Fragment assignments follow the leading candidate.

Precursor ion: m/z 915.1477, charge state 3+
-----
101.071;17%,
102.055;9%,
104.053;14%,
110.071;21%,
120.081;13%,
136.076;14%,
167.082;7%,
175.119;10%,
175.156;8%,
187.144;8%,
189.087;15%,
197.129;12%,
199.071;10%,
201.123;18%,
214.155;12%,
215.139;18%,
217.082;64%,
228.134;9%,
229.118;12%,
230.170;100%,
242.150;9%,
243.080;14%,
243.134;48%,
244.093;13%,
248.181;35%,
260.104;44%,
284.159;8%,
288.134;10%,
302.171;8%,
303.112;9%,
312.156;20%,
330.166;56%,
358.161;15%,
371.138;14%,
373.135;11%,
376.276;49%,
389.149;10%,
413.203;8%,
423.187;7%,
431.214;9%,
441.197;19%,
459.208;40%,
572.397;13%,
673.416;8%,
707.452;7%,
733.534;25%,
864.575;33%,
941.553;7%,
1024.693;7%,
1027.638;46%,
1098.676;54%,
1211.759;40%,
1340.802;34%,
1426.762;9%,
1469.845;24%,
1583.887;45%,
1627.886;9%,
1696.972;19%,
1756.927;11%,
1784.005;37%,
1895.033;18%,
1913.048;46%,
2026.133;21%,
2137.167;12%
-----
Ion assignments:
101.07 Q immonium
102.06 E immonium
104.05 M immonium
136.08 Y immonium
189.09 a2
199.07 b2-H2O
201.12 int. SL
214.16 int. QI-CO
215.14 int. LE-CO
217.08 b2
228.13 int. LN
229.12 int. DL
230.17 intact tag
242.15 int. QI
243.13 int. LE
244.09 int. NE
260.10 int. MQ
302.17 a3
312.16 b3-H2O
330.17 b3
358.16 int. DLE
371.14 int. EMQ-H2O
373.14 int. NEE
376.28 y1
389.15 int. EMQ
431.21 a4
441.20 b4-H2O
459.21 b4
733.53 y2
864.58 y3
1027.64 y4
1098.68 y5
1211.76 y6
1340.80 y7
1469.85 y8
1583.89 y9
1696.97 y10
1784.01 y11
1895.03 y12-H2O
1913.05 y12
2026.13 y13
2137.17 y14-NH3
Best candidate: TDLEMQIESLNEELAYMK(tmt)K(tmt)
Est. probability: 99%
Formula: C114[13C]8H201N25[15N]2O39S2; Calculated monoisotopic mass: 2742.4225 Da; Error: -0.5 ppm; Bond coverage: 16 of 18; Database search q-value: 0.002; Observed mass: 2742.421 Da

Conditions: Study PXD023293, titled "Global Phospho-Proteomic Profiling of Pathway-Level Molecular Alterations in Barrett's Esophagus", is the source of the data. The sample originates from Homo sapiens. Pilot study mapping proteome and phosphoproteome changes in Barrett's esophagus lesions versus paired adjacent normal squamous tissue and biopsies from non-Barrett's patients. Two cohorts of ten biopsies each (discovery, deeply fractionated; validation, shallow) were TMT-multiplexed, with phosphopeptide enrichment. Conditions of this sample: material: esophageal biopsy; multiplexed: Barrett's esophagus, paired adjacent normal and non-Barrett's control biopsies. Proteolysis: trypsin. Spectra were acquired on Q Exactive HF-X. These are deconvoluted peaks, so an ion of higher charge, the precursor included, can appear at its 1+ m/z.